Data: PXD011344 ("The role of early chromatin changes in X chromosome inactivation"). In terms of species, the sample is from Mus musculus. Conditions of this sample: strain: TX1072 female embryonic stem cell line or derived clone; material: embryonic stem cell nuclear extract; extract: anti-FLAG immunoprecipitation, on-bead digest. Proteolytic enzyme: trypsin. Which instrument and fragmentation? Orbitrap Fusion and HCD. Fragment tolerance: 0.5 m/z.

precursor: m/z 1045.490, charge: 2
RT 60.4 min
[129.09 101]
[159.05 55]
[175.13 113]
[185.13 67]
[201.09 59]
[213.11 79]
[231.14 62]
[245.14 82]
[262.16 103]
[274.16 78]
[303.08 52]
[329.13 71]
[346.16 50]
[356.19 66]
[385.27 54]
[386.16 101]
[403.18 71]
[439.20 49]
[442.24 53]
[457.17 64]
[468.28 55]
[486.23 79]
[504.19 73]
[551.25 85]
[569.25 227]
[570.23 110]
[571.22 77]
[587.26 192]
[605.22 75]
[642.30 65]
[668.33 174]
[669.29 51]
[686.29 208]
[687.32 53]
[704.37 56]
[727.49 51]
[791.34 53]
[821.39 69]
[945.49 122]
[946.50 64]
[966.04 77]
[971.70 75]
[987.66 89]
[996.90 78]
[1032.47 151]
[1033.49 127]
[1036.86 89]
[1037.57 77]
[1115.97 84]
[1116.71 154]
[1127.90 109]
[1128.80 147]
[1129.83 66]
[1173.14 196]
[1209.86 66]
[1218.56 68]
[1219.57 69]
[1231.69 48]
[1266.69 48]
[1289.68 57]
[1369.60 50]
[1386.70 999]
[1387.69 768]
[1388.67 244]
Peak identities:
175.13: y1
262.16: y2
945.49: y8
1032.47: y9
1218.56: y10
1289.68: y11
1386.70: y12
274.16: b3
403.18: b4
504.19: b5
605.22: b6
704.37: b7
245.14: y2-NH3
1369.60: y12-NH3
385.27: b4-H2O
386.16: b4-NH3
486.23: b5-H2O
587.26: b6-H2O
686.29: b7-H2O
946.50: y8 iso1
1387.69: y12 iso1
Peptide call: SADETTVPAWSPQLTEDSR (0.99)
Elemental formula: C88H136N24O35; Monoisotopic mass: 2088.9600 Da; Bond coverage: 11 of 18; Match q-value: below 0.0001; Protein: Dapper homolog 2 (Dact2, Q7TN08); Protein's organism: Mus musculus; Neutral mass: 2088.965 Da; Residues the ladder does not order: S1-D3, P12-D17